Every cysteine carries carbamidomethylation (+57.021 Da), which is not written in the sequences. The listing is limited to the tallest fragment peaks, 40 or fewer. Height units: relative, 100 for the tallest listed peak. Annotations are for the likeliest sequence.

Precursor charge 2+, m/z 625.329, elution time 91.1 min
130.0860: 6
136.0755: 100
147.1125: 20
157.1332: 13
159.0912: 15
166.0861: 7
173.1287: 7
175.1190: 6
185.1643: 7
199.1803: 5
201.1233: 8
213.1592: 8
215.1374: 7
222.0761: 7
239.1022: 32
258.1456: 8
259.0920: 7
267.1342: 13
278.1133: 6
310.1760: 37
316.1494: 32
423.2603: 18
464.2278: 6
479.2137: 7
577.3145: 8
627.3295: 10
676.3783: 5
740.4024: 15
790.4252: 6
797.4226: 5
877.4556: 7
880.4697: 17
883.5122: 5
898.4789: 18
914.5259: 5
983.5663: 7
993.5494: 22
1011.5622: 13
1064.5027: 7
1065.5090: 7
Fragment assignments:
136.08,imm Y
185.16,internal VL-CO
213.16,internal VL
215.14,internal TI
239.10,y2
278.11,b3
627.33,b6
740.40,b7
797.42,b8
880.47,b9-H2O
898.48,b9
983.57,a10
993.55,b10-H2O
1011.56,b10
Match: GGYVLHIGTIYG (almost certain, 99%)
Modifications: none; Intensity explained: 50%; Bond coverage: 6 of 11; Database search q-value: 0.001; Protein match: Alanine--tRNA ligase (Aars1, G3IG23); Order taken from the database: G1-Y3, V4-H6, Y11-G12

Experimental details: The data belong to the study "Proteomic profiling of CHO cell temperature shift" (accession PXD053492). Sample from Cricetulus griseus. Cells were lysed in RIPA buffer with sonication, then digested with trypsin by semi-automated SP3. Peptides were separated by nano C18 reversed-phase LC with a 150 min gradient and analysed by Orbitrap DDA (top 20 HCD) in positive mode. Conditions of this sample: strain: CHO-K1 (monoclonal antibody producing); material: cells; medium: SFM-II; treatment: 37 °C (no shift). Digestion of the proteins employed trypsin. Spectra were acquired by HCD fragmentation; the instrument was Orbitrap Eclipse.